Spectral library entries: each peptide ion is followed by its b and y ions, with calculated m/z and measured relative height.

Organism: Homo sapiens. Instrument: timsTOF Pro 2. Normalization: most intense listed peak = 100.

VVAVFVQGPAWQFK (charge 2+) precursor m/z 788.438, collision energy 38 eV
199.1441 21 b2
270.1812 100 b3
294.1812 70 y2
369.2496 64 b4
422.2398 51 y3
516.3181 66 b5
608.3191 44 y4
615.3865 59 b6
679.3562 27 y5
743.4451 16 b7
776.4090 35 y6
800.4665 32 b8
833.4305 95 y7
961.4890 62 y8
968.5564 25 b10
1060.5575 39 y9
1154.6357 21 b11
1207.6259 64 y10
1282.6942 17 b12
1306.6942 17 y11
1377.7314 37 y12

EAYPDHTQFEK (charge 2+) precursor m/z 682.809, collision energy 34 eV
423.2238 79 y3
652.3301 54 y5
789.3890 61 y6
814.3366 44 b7
904.4159 33 y7
942.3952 53 b8
1001.4687 100 y8

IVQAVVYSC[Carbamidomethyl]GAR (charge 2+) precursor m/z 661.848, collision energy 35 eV
412.2554 76 b4
550.2402 62 y5
713.3035 32 y6
812.3719 15 y7
911.4404 62 y8
982.4775 100 y9
1020.5183 34 b9
1110.5360 42 y10

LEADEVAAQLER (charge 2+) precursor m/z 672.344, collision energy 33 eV
243.1339 100 b2
314.1711 61 b3
545.3042 34 y4
558.2406 52 b5
616.3413 50 y5
657.3090 33 b6
687.3784 43 y6
786.4468 31 y7
799.3832 22 b8
915.4894 21 y8
1030.5164 21 y9
1101.5535 55 y10
1169.5685 34 b11

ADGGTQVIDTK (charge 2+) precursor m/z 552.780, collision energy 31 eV
363.1874 55 y3
476.2715 96 y4
530.2205 68 b6
575.3399 52 y5
703.3985 41 y6
742.3730 77 b8
804.4462 42 y7
861.4677 67 y8
918.4891 100 y9
958.4476 35 b10

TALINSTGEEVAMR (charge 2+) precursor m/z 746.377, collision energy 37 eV
286.1761 32 b3
399.2602 69 b4
476.2650 27 y4
513.3031 89 b5
600.3351 43 b6
605.3076 100 y5
701.3828 78 b7
734.3502 65 y6
791.3716 55 y7
892.4193 78 y8
979.4513 94 y9
1016.4895 36 b10
1093.4943 76 y10
1206.5784 43 y11

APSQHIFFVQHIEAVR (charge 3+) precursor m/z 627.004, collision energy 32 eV
362.7086 53 y6²⁺
384.1878 82 b4
474.2671 54 y4
476.2722 52 y8²⁺
521.2466 21 b5
587.3511 48 y5
623.3406 72 y10²⁺
634.3307 32 b6
646.8304 63 b11²⁺
679.8826 5 y11²⁺
724.4100 85 y6
748.4120 90 y12²⁺
781.3992 13 b7
803.4122 5 b14²⁺
812.4413 23 y13²⁺
852.4686 61 y7
855.9573 100 y14²⁺
904.4838 31 y15²⁺
928.4676 42 b8
951.5370 30 y8
1027.5360 40 b9
1155.5946 19 b10
1245.6738 72 y10
1358.7579 26 y11

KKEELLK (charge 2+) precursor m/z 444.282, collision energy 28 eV
257.1972 37 b2
260.1969 27 y2
373.2809 27 y3
386.2398 48 b3
502.3235 35 y4
515.2824 64 b4
628.3665 55 b5
631.3661 100 y5
741.4505 37 b6
759.4611 98 y6

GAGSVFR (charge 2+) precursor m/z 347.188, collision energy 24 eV
322.1874 35 y2
421.2558 67 y3
508.2878 58 y4
519.2562 33 b6
565.3093 100 y5
636.3464 13 y6

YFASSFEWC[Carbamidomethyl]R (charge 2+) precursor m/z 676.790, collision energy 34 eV
311.1390 71 b2
335.1496 24 y2
382.1761 37 b3
469.2082 22 b4
521.2289 39 y3
556.2402 26 b5
650.2715 23 y4
703.3086 7 b6
797.3399 18 y5
884.3719 42 y6
971.4040 36 y7
1018.4305 2 b8
1042.4410 100 y8
1189.5095 13 y9

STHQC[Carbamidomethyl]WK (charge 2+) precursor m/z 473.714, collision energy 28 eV
326.1459 75 b3
333.1921 77 y2
454.2045 100 b4
493.2228 79 y3
614.2351 47 b5
621.2814 94 y4
758.3403 97 y5

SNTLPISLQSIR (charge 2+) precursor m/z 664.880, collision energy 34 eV
202.0822 46 b2
288.2030 34 y2
303.1299 30 b3
416.2140 30 b4
616.3777 30 y5
626.3508 20 b6
703.4097 17 y6
816.4938 14 y7
913.5466 100 y8
1026.6306 14 y9
1127.6783 18 y10